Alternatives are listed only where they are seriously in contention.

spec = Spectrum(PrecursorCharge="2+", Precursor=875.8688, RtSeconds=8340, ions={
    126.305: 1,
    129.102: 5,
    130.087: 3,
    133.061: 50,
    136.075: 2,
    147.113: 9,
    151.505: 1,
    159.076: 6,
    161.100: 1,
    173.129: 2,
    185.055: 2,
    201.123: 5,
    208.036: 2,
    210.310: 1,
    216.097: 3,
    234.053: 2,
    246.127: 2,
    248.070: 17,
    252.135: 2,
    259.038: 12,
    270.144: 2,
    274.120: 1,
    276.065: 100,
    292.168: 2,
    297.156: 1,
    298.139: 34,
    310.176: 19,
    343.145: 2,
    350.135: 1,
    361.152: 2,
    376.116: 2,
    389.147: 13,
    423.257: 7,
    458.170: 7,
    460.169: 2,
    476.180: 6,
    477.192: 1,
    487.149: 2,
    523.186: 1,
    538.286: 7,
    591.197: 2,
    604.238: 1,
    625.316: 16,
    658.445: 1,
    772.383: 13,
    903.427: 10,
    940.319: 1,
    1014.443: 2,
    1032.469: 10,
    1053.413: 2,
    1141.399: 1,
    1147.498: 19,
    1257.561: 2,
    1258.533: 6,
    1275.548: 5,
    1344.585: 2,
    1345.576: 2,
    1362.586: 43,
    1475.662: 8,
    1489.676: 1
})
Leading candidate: DC[Carbamidomethyl]ISQDEMFSDIYK, 99%
Mods: carbamidomethylation on C2
Formula: C74H111N17O28S2
Calculated monoisotopic mass: 1749.7226 Da
Precursor error: +0.3 ppm
Cleavages seen: 12 of 13
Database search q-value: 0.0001
From protein: Tumor protein, translationally-controlled 1 (TPT1, A0A674GUS9)
Precursor neutral mass: 1749.723 Da
Stretches of unproven order: D1-C2
Fragment ions:
129.10,y1-H2O+
130.09,y1-NH3+
136.08,Imm-Y
147.11,y1+
173.13,int(IS-CO)
201.12,int(IS)
216.10,int(SQ)
246.13,int(C[Carbamidomethyl]I-CO)
248.07,a2+
274.12,int(C[Carbamidomethyl]I)
276.07,b2+
310.18,y2+
350.14,int(FSD)
361.15,a3+
376.12,int(DEM)
389.15,b3+
423.26,y3+
458.17,b4-H2O+
460.17,int(SQDE)
476.18,b4+
523.19,int(DEMF)
538.29,y4+
604.24,b5+
625.32,y5+
772.38,y6+
903.43,y7+
1032.47,y8+
1147.50,y9+
1258.53,y10-NH3+
1275.55,y10+
1344.59,y11-H2O+
1345.58,y11-NH3+
1362.59,y11+
1475.66,y12+

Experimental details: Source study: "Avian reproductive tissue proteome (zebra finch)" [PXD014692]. The analysed material came from Taeniopygia guttata. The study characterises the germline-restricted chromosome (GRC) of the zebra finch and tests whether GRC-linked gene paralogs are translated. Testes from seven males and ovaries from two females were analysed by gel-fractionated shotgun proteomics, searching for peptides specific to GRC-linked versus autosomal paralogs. Sample conditions: run type: fraction series; extract: RIPA buffer protein extract, SDS-PAGE in-gel tryptic digest. Proteolytic enzyme: trypsin. Fragmentation was carried out by HCD, with Q Exactive as the instrument.